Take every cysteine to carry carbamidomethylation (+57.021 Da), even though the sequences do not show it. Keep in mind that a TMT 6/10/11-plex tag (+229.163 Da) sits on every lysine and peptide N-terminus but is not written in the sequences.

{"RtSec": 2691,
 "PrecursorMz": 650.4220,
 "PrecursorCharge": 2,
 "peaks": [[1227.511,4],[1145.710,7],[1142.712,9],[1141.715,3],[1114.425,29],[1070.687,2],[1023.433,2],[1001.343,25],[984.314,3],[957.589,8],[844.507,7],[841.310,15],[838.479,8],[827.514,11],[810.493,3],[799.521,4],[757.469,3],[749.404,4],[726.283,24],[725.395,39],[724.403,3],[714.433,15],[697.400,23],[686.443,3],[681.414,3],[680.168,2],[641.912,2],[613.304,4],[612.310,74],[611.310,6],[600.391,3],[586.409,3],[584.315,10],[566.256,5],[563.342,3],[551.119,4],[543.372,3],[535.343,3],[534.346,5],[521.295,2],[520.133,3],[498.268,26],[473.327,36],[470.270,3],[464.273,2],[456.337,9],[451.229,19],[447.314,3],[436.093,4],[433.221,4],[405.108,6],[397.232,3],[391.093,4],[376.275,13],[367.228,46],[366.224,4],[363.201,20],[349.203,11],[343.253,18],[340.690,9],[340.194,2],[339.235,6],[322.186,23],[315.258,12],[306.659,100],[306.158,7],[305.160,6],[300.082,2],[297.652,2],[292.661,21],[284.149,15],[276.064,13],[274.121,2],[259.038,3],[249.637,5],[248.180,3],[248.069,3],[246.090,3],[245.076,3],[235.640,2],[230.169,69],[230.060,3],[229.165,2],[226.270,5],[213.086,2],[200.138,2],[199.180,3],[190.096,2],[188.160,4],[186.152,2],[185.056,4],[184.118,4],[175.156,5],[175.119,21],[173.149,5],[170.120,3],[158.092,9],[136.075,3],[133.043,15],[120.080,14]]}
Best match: ILSGNLPK
Estimated confidence: confident
Molecular formula: C54[13C]8H108N12[15N]2O15
Calculated mass: 1298.8328 Da
Error: -2.6 ppm
Matched intensity: 23%
Backbone bonds with an ion: 7 of 7
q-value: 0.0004
Protein: Vacuolar protein sorting-associated protein 53 homolog (VPS53, Q5VIR6)
Protein positions: 512-519
Observed mass: 1298.829 Da
Order not shown by the fragments: none
Explained peaks: 230.169 intact tag; 315.258 a1; 343.253 b1; 376.275 y1; 456.337 b2; 473.327 y2; 543.372 b3; 586.409 y3; 600.391 b4; 641.912 p-NH3++; 697.400 b5-NH3; 714.433 b5; 757.469 y5; 799.521 a6; 810.493 b6-NH3; 827.514 b6; 844.507 y6; 957.589 y7

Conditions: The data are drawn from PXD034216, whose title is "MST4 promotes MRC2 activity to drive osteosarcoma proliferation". The sample was prepared from Homo sapiens. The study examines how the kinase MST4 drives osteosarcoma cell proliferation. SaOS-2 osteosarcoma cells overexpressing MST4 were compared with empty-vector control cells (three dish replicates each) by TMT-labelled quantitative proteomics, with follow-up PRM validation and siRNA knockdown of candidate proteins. Sample conditions: strain: SaOS-2; material: osteosarcoma cells; tmt mix: MST4 overexpression and empty vector control, three replicates each. Proteolytic enzyme: trypsin. How were the spectra acquired? On Orbitrap Fusion, using HCD.